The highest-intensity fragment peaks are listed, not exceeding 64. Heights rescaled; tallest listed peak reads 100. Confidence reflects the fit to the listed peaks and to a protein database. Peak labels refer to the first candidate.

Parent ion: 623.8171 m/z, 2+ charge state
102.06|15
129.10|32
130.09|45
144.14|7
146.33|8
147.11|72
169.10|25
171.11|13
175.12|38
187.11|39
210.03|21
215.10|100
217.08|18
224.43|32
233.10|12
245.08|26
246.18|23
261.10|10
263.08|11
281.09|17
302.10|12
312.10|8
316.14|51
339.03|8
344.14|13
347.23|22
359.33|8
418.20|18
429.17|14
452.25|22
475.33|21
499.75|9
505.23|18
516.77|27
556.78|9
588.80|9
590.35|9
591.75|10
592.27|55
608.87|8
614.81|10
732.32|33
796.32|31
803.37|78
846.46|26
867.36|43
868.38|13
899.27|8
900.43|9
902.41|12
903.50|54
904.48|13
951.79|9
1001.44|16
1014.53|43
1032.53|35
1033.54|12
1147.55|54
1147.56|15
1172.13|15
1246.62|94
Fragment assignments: 147.11: y_1, 246.18: y_2, 347.23: y_3, 475.33: y_4, 590.35: y_5, 846.46: y_8, 903.50: y_9, 452.25: y_9++, 1032.53: y_10, 516.77: y_10++, 1147.56: y_11, 215.10: b_2, 344.14: b_3, 1001.44: b_10, 129.10: y_1-H2O, 130.09: y_1-NH3, 1014.53: y_10-H2O, 187.11: a_2, 614.81: p-H2O++, 1246.62: p, 302.10: internal DEG, 102.06: immonium E
Leading candidate: VDEGGAQDKTVK
Chance of being right: 0.99
Modifications: none
Mass error: -0.4 ppm
Observed mass: 1245.620 Da

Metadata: The study's record names Chlamydomonas reinhardtii and Saccharomyces cerevisiae. Sample details: material: cell lysate; medium: full medium with 2% glucose; extract: GFP-Trap co-immunoprecipitation, on-bead tryptic digest. The proteins underwent trypsin digestion. The peptides were measured on Q Exactive HF. The software merged each recognised isotope cluster into one peak at charge 1.